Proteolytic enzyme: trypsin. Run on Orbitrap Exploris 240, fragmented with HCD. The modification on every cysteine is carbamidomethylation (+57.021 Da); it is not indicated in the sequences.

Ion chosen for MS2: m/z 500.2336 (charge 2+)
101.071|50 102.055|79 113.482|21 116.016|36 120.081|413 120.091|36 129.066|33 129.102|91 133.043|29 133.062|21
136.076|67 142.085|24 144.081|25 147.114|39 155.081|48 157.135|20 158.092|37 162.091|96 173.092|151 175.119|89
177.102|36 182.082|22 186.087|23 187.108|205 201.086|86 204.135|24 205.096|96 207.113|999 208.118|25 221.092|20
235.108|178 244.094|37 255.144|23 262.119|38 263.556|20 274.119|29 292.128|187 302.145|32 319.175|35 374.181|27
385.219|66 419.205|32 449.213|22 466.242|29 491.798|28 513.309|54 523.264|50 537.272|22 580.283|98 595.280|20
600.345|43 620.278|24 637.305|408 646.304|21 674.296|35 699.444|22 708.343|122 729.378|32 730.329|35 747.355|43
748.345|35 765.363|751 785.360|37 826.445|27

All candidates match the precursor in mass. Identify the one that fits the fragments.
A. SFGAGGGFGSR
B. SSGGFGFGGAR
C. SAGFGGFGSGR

The answer is SFGAGGGFGSR, option A.

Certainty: very strong
Explained peaks:
y1 +R	175.119
y3 +GS	319.175
y4 +F	466.242
y5 +G	523.264
y6 +G	580.283
y7 +G	637.305
y8 +A	708.343
y9 +G	765.363
b2 +SF	235.108
b3 +G	292.128
y1-NH3	158.092
y3-NH3	302.145
y4-NH3	449.213
y7-NH3	620.278
y9-H2O	747.355
y9-NH3	748.345
y9-H2O^2	374.181
b3-H2O	274.119
a2	207.113
internal GA-CO	101.071
internal GA	129.066
internal FG-CO	177.102
internal GAG	186.087
internal FG	205.096
internal GGF	262.119
imm. F	120.081
a2 iso1	208.118